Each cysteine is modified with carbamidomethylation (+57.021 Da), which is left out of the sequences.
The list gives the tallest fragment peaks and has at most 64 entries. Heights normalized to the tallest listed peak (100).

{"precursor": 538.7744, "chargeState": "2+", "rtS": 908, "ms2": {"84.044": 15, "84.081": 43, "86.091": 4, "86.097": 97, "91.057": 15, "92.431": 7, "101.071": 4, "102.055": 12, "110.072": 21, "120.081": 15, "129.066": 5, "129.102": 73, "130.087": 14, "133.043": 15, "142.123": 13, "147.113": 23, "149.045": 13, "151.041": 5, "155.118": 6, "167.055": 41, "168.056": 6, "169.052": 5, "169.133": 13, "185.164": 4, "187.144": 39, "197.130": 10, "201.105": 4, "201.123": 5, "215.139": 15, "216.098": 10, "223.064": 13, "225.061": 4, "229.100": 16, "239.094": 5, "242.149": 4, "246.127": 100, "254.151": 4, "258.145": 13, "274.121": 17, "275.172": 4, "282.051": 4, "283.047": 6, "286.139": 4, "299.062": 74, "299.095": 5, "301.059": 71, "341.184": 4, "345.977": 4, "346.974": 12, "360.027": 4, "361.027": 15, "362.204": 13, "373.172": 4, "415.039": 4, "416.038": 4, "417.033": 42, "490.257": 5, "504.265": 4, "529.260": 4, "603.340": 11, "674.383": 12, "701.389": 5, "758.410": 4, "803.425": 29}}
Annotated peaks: 84.044 [imm. E-18]; 84.081 [imm. K-17]; 86.097 [imm. L/I]; 101.071 [imm. Q]; 102.055 [imm. E]; 129.102 [y1-18]; 130.087 [y1-17]; 133.043 [a1]; 147.113 [y1]; 246.127 [a2]; 258.145 [y2-17]; 274.121 [b2]; 275.172 [y2]; 362.204 [y3]; 490.257 [y4]; 603.340 [y5]; 674.383 [y6]; 803.425 [y7]
Hits: {"CIEAIQSQK": "99%"}
Mass error: +1.0 ppm | Backbone bonds with an ion: 7 of 8 | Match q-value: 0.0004 | Protein's organism: Helicobacter pylori | Residues the ladder does not order: C1-I2

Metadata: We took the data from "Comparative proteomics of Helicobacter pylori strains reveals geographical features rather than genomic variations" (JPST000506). Experimental condition: organism: Helicobacter pylori. Proteolysis was carried out with trypsin.